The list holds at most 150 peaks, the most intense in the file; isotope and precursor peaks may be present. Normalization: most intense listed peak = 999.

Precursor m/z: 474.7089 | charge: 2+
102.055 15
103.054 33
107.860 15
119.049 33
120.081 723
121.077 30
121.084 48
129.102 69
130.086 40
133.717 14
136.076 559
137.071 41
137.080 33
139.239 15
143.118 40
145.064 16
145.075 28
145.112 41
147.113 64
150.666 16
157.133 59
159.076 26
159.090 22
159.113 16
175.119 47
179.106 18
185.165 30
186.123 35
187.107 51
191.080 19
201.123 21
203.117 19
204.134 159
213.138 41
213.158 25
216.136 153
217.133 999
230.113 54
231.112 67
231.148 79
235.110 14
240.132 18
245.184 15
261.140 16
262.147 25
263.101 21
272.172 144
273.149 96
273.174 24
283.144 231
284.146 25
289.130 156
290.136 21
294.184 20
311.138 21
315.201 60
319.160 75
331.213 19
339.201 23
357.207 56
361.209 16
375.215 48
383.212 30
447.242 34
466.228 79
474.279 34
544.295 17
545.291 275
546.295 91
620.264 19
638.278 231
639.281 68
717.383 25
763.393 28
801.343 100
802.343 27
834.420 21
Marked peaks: imm. F 120.081, imm. Y 136.076, y6 638.278, a2 283.144, y2 204.134, y7 801.343, y4 466.228, y3 319.160, y1-H2O 129.102, y6 isotope 639.281, y1 147.113, y2-NH3 187.107, imm. F isotope 121.084, y1-NH3 130.086, y2-H2O 186.123, imm. Y isotope 137.080, y7 isotope 802.343, a2 isotope 284.146, b2 311.138, internal DF 263.101, y6-H2O 620.264
Candidate sequences:
- FYGDFDGK (confident)
Formula: C45H57N9O14
Mass error: +0.8 ppm
Intensity explained: 44%
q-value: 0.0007
Organism: Physcomitrium patens
Measured neutral mass: 947.403 Da
Order taken from the database: G3-D4

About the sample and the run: The sample is from Physcomitrium patens. Sample conditions: material: protonema; treatment: high light; time: 1 h; mixed genotypes: wild type background (plastid roGFP2 sensor line) and gr1 knockout. The protease used was trypsin. The instrument in this experiment was Q Exactive; ions were fragmented by HCD.